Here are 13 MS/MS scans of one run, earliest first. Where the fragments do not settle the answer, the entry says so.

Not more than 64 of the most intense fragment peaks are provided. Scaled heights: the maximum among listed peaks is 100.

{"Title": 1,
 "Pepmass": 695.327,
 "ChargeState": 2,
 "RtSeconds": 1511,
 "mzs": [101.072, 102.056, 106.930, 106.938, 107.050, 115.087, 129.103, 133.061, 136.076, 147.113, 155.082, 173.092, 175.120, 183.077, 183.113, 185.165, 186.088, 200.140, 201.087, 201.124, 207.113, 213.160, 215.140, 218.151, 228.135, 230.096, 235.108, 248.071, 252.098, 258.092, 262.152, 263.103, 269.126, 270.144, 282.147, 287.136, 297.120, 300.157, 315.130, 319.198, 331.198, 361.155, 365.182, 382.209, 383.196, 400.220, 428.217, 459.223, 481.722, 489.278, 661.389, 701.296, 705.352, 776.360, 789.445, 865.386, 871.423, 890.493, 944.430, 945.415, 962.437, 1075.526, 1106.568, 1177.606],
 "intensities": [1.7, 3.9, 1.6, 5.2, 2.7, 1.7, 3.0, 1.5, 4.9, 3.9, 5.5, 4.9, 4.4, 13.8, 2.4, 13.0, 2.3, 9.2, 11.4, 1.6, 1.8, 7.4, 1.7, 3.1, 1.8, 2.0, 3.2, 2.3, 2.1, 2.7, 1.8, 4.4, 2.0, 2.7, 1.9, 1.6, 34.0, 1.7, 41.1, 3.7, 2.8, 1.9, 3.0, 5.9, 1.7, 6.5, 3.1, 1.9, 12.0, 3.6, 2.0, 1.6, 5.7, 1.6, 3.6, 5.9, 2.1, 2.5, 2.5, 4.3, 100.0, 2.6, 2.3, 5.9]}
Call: EANIPC(cam)SENLSR, 99%
PTMs: carbamidomethylation on C6
Stretches of unproven order: E1-A2, S7-E8, N9-L10
Peak labels:
102.056 → a1
173.092 → a2
175.120 → y1
183.077 → b2-18
183.113 → int(LS-18)
186.088 → int(AN)
200.140 → int(NI-28)
201.087 → b2
201.124 → int(LS)
228.135 → int(NI)
230.096 → int(PC(cam)-28)
248.071 → int(C(cam)S)
258.092 → int(PC(cam))
262.152 → y2
287.136 → a3
297.120 → b3-18
315.130 → b3
400.220 → a4
428.217 → b4
481.722 → y8^2
489.278 → y4
701.296 → int(PC(cam)SENL)
705.352 → y6
865.386 → y7
944.430 → y8-18
945.415 → y8-17
962.437 → y8
1075.526 → y9
Further peaks fit a co-eluting peptide: VIADTTGAATTQLK (2+), giving y1 147.113, b2 213.160, y6 661.389, y8 789.445, y9 890.493, y11 1106.568, y12 1177.606

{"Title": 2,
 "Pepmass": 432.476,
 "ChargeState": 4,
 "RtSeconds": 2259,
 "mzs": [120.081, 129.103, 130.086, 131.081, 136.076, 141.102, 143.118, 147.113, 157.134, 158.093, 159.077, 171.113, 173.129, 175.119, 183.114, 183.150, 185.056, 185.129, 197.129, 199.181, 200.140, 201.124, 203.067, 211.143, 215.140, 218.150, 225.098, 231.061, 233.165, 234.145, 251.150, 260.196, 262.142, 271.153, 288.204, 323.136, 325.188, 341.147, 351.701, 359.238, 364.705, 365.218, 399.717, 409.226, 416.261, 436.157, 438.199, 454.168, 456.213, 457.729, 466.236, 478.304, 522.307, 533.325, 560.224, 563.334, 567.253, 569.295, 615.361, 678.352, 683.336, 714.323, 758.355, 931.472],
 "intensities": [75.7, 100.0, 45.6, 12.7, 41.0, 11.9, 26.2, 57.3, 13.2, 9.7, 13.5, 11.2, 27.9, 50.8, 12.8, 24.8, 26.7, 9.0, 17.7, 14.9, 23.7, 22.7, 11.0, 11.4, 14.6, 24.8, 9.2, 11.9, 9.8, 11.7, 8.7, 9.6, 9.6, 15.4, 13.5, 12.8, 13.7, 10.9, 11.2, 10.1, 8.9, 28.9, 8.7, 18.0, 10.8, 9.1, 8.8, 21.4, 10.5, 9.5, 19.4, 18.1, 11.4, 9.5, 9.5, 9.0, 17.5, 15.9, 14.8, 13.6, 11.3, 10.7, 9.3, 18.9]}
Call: DDKPINIDNSHIFAK, 99%
PTMs: none
Stretches of unproven order: K3-P4, D8-N9
Peak labels:
120.081 → imm(F)
129.103 → y1-18
130.086 → y1-17
147.113 → y1
183.114 → y3^2
200.140 → y2-18
201.124 → y2-17
203.067 → a2
218.150 → y2
231.061 → b2
325.188 → int(PIN)
341.147 → b3-18
351.701 → y6^2
365.218 → y3
399.717 → y7-18^2
438.199 → b4-18
454.168 → int(DNSH)
456.213 → b4
457.729 → y8-17^2
466.236 → y8^2
478.304 → y4
569.295 → b5
615.361 → y5
683.336 → b6
931.472 → y8

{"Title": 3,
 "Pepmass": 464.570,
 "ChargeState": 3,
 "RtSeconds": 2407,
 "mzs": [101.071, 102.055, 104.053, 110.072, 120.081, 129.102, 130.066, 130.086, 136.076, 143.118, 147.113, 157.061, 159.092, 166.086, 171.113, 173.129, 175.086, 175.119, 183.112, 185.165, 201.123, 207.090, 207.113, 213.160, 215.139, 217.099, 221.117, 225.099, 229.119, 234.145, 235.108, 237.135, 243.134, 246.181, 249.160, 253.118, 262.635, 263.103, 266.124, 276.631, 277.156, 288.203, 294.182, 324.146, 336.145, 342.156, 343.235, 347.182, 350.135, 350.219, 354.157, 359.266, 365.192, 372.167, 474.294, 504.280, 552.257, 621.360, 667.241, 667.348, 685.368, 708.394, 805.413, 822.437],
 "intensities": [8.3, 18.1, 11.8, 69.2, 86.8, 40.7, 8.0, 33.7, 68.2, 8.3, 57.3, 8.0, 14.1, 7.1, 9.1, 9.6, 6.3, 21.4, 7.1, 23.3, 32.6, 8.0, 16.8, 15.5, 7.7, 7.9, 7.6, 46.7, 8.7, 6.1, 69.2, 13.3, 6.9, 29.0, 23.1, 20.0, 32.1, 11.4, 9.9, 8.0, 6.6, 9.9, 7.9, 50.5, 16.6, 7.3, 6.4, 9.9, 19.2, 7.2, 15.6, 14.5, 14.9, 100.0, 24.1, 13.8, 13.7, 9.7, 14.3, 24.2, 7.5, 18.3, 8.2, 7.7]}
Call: HSFPTNSFDIVK, 99%
PTMs: none
Stretches of unproven order: H1-S2, P4-T5
Peak labels:
110.072 → imm(H)
120.081 → imm(F)
129.102 → y1-18
130.086 → y1-17
147.113 → y1
185.165 → int(IV-28)
201.123 → int(DI-28)
207.090 → b2-18
207.113 → int(SF-28)
213.160 → int(IV)
217.099 → int(SF-18)
225.099 → b2
229.119 → int(DI)
235.108 → int(SF)
246.181 → y2
263.103 → int(FD)
276.631 → b5-18^2
350.135 → int(SFD)
354.157 → b3-18
359.266 → y3
372.167 → b3
474.294 → y4
552.257 → b5-18
621.360 → y5
708.394 → y6
805.413 → y7-17
822.437 → y7

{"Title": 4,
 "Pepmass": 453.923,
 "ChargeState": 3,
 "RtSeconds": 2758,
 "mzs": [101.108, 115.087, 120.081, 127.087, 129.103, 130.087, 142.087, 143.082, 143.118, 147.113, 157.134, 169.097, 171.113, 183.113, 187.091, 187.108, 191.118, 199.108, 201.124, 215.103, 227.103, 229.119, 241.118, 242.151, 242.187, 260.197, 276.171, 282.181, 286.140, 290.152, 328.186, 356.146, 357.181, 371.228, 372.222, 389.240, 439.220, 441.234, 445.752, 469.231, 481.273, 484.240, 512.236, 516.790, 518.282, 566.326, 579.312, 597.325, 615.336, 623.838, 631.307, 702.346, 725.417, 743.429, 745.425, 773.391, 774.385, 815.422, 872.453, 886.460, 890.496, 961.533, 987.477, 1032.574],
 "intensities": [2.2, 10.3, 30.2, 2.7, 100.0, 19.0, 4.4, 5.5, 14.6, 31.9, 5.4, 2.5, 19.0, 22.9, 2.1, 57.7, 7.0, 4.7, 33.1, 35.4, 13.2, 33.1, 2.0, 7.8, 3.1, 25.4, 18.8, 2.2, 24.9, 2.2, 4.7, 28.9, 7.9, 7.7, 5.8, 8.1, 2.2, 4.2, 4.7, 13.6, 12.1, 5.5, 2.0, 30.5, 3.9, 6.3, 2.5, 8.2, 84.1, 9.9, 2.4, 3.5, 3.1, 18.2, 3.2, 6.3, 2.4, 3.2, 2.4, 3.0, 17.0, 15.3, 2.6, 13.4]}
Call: LDVAAFKPEELK, 99%
PTMs: none
Stretches of unproven order: none
Peak labels:
101.108 → imm(K)
115.087 → int(AA-28)
120.081 → imm(F)
129.103 → y1-18
130.087 → y1-17
143.082 → int(AA)
143.118 → int(VA-28)
147.113 → y1
171.113 → int(VA)
187.108 → int(DV-28)
199.108 → int(PE-28)
201.124 → a2
215.103 → int(DV)
227.103 → int(PE)
229.119 → b2
242.151 → int(VAA)
242.187 → y2-18
260.197 → y2
276.171 → int(FK)
286.140 → int(DVA)
290.152 → int(AAF)
328.186 → b3
356.146 → int(PEE)
371.228 → y3-18
372.222 → y6^2
389.240 → y3
445.752 → y7^2
469.231 → int(PEEL)
481.273 → y8^2
484.240 → int(KPEE)
516.790 → y9^2
518.282 → y4
566.326 → y10^2
597.325 → y5-18
615.336 → y5
623.838 → y11^2
725.417 → y6-18
743.429 → y6
745.425 → b7
890.496 → y7
961.533 → y8
1032.574 → y9

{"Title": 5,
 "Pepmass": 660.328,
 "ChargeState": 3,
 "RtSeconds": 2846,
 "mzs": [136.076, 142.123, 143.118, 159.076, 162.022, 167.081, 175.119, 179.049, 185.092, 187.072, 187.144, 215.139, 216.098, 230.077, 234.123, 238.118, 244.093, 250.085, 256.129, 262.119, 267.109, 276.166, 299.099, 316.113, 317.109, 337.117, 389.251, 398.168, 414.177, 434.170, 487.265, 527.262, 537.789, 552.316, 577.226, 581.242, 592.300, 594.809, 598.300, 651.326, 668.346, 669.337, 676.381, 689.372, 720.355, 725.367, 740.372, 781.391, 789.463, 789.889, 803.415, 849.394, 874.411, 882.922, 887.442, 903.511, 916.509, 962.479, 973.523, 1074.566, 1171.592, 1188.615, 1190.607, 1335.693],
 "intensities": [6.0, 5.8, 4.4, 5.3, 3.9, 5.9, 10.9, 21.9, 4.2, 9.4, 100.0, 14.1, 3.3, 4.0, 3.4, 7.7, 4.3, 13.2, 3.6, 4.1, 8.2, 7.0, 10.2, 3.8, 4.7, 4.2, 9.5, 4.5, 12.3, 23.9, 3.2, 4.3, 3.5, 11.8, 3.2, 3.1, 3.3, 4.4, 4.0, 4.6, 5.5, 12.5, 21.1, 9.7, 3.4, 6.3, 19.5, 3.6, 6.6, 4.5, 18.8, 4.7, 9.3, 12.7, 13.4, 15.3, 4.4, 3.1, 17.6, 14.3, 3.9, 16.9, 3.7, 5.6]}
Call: TIGEENFNTGINHYLTR, 99%
PTMs: none
Stretches of unproven order: T1-I2, G3-E4
Peak labels:
136.076 → imm(Y)
159.076 → int(TG)
175.119 → y1
187.072 → int(GE)
187.144 → a2
215.139 → b2
216.098 → int(NT)
234.123 → int(NF-28)
244.093 → int(EN)
262.119 → int(NF)
276.166 → y2
316.113 → int(GEE)
389.251 → y3
487.265 → y8^2
537.789 → y9^2
552.316 → y4
594.809 → y10^2
668.346 → y11^2
689.372 → y5
725.367 → y12^2
789.889 → y13^2
803.415 → y6
874.411 → y15-17^2
882.922 → y15^2
916.509 → y7
973.523 → y8
1074.566 → y9
1171.592 → y10-17
1188.615 → y10
1335.693 → y11
Further peaks fit a co-eluting peptide: DGGSVNLGMTVIR (2+), giving b3 230.077, b4 317.109, y6 676.381, y7 789.463, y8 903.511

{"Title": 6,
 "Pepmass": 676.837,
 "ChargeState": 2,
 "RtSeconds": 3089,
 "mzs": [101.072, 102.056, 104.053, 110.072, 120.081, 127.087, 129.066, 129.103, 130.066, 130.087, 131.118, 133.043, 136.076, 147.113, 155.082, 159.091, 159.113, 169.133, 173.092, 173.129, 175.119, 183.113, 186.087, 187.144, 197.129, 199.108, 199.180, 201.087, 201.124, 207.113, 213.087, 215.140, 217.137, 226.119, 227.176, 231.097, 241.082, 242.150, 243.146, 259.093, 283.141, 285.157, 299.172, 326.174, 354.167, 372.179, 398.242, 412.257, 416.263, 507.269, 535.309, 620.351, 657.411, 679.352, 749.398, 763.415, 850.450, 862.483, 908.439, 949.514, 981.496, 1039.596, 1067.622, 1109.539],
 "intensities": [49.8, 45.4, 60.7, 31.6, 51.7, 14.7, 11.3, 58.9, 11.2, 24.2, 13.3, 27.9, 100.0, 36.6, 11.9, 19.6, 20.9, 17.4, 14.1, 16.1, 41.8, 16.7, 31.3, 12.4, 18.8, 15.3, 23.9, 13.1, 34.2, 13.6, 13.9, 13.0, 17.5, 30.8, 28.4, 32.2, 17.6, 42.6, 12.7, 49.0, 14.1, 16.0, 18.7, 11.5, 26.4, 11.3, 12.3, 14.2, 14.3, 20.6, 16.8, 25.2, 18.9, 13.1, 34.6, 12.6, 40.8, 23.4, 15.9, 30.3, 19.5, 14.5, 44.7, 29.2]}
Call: EELMSDISSITK, 99%
PTMs: none
Stretches of unproven order: D6-I7, S8-T11
Peak labels:
102.056 → a1
104.053 → imm(M)
129.103 → y1-18
130.087 → y1-17
147.113 → y1
231.097 → a2
241.082 → b2-18
259.093 → b2
354.167 → b3-18
372.179 → b3
535.309 → y5
763.415 → y7
850.450 → y8
981.496 → y9

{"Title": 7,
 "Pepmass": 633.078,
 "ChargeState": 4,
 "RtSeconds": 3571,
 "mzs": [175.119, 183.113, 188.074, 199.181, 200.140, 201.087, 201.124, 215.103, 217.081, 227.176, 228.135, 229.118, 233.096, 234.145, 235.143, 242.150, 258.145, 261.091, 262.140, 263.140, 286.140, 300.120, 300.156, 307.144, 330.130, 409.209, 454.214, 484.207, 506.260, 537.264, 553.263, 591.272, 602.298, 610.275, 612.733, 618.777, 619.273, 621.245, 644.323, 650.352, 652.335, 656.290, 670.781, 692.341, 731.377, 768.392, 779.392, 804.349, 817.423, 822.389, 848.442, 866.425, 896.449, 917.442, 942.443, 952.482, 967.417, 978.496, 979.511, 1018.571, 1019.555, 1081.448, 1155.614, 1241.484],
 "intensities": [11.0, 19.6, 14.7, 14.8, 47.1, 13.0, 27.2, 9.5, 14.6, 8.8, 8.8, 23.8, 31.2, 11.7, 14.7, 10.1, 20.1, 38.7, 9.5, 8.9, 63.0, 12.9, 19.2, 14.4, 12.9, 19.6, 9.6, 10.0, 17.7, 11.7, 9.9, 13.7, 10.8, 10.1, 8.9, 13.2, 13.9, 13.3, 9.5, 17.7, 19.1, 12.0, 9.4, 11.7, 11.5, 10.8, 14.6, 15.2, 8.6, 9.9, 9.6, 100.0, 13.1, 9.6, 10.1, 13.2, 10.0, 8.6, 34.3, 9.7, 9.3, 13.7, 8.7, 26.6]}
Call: NIPSDVINVHLQEKPDWYFSK, 60% / another sequence or form, 40%
Peak labels:
200.140 → a2
228.135 → b2
234.145 → y2
942.443 → y7
952.482 → y15^2

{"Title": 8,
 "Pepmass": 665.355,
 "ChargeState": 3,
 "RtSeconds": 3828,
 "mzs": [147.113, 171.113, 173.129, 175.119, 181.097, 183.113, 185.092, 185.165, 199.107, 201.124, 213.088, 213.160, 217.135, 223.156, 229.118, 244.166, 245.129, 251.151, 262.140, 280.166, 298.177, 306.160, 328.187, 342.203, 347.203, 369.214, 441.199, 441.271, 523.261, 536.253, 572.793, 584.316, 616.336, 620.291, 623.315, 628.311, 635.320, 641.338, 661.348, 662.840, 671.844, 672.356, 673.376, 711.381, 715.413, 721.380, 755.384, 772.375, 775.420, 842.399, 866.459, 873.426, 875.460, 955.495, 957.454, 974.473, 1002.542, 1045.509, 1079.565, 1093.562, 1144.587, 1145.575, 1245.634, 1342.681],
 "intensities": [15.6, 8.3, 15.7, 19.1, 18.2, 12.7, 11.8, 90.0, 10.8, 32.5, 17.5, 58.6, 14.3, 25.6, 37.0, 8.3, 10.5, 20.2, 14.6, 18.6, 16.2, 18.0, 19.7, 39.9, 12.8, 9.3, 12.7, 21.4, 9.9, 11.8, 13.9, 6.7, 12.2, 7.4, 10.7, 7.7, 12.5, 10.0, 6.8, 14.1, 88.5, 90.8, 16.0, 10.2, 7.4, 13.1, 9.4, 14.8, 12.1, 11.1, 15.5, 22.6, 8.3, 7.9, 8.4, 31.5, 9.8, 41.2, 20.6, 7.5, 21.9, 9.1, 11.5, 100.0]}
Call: FPSLEVDLNLGHPIDATR, 90%
PTMs: none
Stretches of unproven order: F1-P2, S3-V6, D7-L8, N9-L10, G11-H12, P13-D15, A16-T17
Peak labels:
175.119 → y1
217.135 → a2
245.129 → b2
347.203 → y3
661.348 → y12^2
672.356 → y6
866.459 → y8
875.460 → y16^2
1093.562 → y10
Further peaks fit a co-eluting peptide: LVLDIVPTVATTHVTEMR (3+), giving b2 213.160, y2 306.160, b4 441.271, y4 536.253, y5 635.320, y6 772.375, y7 873.426, y8 974.473, y9 1045.509, y11 1245.634, y12 1342.681

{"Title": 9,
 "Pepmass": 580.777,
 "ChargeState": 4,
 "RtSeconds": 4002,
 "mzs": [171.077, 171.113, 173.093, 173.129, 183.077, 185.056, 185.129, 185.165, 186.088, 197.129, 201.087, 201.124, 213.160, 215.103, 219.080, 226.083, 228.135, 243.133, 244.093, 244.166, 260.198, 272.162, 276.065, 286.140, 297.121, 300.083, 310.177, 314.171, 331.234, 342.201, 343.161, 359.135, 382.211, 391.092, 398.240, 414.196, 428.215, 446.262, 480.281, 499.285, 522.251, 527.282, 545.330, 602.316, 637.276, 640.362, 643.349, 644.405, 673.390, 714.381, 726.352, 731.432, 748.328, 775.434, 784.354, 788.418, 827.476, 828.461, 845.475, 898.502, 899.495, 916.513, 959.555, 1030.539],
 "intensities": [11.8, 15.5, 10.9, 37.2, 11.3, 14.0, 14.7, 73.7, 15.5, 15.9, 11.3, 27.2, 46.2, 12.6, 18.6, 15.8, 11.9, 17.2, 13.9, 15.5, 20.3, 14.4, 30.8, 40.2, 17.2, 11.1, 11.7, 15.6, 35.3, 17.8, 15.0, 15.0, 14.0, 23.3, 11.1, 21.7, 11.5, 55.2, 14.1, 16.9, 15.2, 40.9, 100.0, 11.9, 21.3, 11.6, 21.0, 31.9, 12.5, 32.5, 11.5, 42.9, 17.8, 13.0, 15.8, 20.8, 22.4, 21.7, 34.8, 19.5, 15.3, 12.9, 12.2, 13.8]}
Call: VLEAGGLDC(cam)DMENANSVVDALK, 99%
PTMs: carbamidomethylation on C9
Stretches of unproven order: V1-L2, A4-G6, D8-N13, L21-K22
Peak labels:
171.113 → int(GL)
173.093 → int(EA-28)
183.077 → int(EA-18)
185.129 → int(AL)
185.165 → a2
186.088 → int(NA)
201.087 → int(EA)
213.160 → b2
215.103 → int(VD)
226.083 → int(EN-18)
228.135 → int(GGL)
243.133 → int(LE)
244.093 → int(EN)
260.198 → y2
276.065 → int(DC(cam))
286.140 → int(GLD)
314.171 → int(LEA)
331.234 → y3
342.201 → b3
343.161 → int(GGLD)
391.092 → int(DC(cam)D)
446.262 → y4
499.285 → a6
527.282 → b6
545.330 → y5
640.362 → b7
644.405 → y6
731.432 → y7
845.475 → y8
898.502 → y9-18
899.495 → y9-17
916.513 → y9

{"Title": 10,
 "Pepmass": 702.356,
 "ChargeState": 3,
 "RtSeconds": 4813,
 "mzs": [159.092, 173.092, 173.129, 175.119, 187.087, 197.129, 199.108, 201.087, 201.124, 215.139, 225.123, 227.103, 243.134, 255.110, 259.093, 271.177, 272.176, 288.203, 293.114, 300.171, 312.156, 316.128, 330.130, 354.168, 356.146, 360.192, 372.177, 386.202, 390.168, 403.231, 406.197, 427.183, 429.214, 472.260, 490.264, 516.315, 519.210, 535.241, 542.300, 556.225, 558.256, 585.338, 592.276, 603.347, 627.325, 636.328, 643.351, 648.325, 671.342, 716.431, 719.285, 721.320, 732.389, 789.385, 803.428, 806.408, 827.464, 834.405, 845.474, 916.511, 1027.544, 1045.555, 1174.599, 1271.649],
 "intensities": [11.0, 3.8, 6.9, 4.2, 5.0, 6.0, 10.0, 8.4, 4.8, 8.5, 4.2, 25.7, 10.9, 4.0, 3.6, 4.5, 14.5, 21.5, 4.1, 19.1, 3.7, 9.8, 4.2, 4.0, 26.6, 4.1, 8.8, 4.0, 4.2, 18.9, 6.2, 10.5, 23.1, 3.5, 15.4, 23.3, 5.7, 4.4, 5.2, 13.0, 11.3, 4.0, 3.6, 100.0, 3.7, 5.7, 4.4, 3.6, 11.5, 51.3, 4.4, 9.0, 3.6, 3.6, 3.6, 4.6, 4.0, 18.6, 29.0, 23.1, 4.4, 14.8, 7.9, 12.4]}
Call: IWELEYPEEAEISLDRL, 99%
PTMs: none
Stretches of unproven order: I1-W2, R16-L17
Peak labels:
159.092 → imm(W)
173.092 → int(EA-28)
173.129 → int(IS-28)
199.108 → int(PE-28)
201.087 → int(EA)
201.124 → int(IS)
215.139 → int(EL-28)
225.123 → int(EL-18)
227.103 → int(PE)
243.134 → int(EL)
259.093 → int(EE)
271.177 → y2-17
272.176 → a2
288.203 → y2
293.114 → int(EY)
300.171 → b2
316.128 → int(WE)
330.130 → int(EEA)
354.168 → int(ELE-18)
356.146 → int(PEE)
372.177 → int(ELE)
386.202 → y3-17
390.168 → int(EYP)
403.231 → y3
406.197 → int(LEY)
427.183 → int(PEEA)
429.214 → b3
516.315 → y4
519.210 → int(EYPE)
535.241 → int(ELEY)
542.300 → b4
556.225 → int(PEEAE)
558.256 → int(WELE)
585.338 → y5-18
603.347 → y5
627.325 → y11-18^2
636.328 → y11^2
671.342 → b5
716.431 → y6
806.408 → a6
827.464 → y7-18
834.405 → b6
845.474 → y7
916.511 → y8
1027.544 → y9-18
1045.555 → y9
1174.599 → y10
1271.649 → y11

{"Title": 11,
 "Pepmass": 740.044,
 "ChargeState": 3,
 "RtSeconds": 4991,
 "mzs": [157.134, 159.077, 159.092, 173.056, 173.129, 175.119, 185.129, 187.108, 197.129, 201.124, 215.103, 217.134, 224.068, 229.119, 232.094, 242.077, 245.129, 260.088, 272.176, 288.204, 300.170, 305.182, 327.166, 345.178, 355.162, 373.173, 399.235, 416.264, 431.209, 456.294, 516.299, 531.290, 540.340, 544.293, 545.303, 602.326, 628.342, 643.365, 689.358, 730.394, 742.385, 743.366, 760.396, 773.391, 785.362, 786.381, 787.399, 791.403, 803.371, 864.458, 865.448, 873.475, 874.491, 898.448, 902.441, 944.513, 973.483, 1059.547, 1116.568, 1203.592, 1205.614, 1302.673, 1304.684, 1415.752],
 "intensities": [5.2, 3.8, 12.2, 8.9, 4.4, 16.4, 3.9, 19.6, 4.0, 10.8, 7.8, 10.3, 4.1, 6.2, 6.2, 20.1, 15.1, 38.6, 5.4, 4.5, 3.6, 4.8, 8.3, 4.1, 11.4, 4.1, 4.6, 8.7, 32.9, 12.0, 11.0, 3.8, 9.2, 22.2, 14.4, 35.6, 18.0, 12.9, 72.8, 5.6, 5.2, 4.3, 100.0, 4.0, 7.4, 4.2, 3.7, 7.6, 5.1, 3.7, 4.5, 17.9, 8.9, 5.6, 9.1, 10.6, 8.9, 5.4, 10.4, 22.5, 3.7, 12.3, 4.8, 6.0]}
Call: DGSIPFWIVSGDAIASGEQLR, 99%
PTMs: none
Stretches of unproven order: D1-G2, P5-W7
Peak labels:
157.134 → int(AI-28)
159.077 → int(AS)
159.092 → imm(W)
173.056 → b2
173.129 → int(SI-28)
175.119 → y1
185.129 → int(AI)
187.108 → int(VS)
201.124 → int(SI)
217.134 → int(PF-28)
232.094 → a3
242.077 → b3-18
245.129 → int(PF)
260.088 → b3
272.176 → int(WI-28)
288.204 → y2
300.170 → int(WI)
345.178 → y6^2
355.162 → b4-18
373.173 → b4
399.235 → y3-17
416.264 → y3
431.209 → int(PFW)
544.293 → int(IPFW)
545.303 → y4
602.326 → y5
643.365 → int(PFWIV)
689.358 → y6
730.394 → int(PFWIVS)
742.385 → y7-18
743.366 → y7-17
760.396 → y7
785.362 → b7-18
803.371 → b7
873.475 → y8
898.448 → b8-18
944.513 → y9
1059.547 → y10
1116.568 → y11
1203.592 → y12
1302.673 → y13
1415.752 → y14

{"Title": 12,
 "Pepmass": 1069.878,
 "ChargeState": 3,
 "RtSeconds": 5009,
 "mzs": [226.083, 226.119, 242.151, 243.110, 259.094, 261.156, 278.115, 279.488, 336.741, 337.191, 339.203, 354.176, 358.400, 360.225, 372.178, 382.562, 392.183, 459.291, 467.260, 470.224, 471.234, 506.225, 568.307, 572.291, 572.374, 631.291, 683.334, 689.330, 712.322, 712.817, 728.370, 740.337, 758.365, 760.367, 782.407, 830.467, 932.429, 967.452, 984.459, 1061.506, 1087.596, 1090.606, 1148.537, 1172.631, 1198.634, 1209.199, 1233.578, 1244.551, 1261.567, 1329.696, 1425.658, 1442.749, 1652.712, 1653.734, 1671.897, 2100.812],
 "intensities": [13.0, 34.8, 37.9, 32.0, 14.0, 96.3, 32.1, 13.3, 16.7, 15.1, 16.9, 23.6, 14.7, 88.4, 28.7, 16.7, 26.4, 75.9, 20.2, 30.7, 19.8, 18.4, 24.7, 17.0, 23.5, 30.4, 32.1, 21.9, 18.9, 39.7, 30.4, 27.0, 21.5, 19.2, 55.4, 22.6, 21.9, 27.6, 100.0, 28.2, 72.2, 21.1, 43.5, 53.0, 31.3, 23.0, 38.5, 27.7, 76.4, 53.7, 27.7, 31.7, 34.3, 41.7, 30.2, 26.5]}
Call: LPANATDVSDYNYLDILNQGSIEEIVVNK, 98%
PTMs: none
Stretches of unproven order: L1-A5, S9-D10, Y11-N12, Y13-L17, N18-Q19, G20-I22, N28-K29
Peak labels:
243.110 → int(NQ)
259.094 → int(EE)
261.156 → y2
278.115 → int(YN)
354.176 → int(PANA)
360.225 → y3
372.178 → int(IEE)
392.183 → int(YLD)
459.291 → y4
467.260 → b5
506.225 → int(NYLD)
568.307 → b6
572.374 → y5
683.334 → b7
782.407 → b8
830.467 → y7
984.459 → b10
1087.596 → y10
1198.634 → y11-17
1233.578 → a12
1244.551 → b12-17
1261.567 → b12
1329.696 → y12

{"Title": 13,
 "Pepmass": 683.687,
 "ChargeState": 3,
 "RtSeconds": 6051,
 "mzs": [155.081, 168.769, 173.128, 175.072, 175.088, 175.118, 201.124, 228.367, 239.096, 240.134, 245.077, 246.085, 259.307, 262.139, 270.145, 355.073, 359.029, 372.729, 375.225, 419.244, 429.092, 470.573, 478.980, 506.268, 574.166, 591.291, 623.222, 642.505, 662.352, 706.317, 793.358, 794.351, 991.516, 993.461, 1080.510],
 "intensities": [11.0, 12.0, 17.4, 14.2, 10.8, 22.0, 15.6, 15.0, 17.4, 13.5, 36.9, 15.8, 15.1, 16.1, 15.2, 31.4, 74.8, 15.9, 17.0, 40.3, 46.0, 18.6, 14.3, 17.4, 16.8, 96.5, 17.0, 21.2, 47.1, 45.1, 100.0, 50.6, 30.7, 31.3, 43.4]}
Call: SSLGPLGMLLSSLSDGDMIR, 90%
PTMs: none
Stretches of unproven order: L3-L10, S12-L13, G16-D17, M18-I19
Peak labels:
175.072 → b2
175.118 → y1
270.145 → b3-18
419.244 → y3
591.291 → y5
706.317 → y6
793.358 → y7
993.461 → y9
1080.510 → y10

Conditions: Peptides were produced with trypsin as the protease. Fragmentation was done with HCD.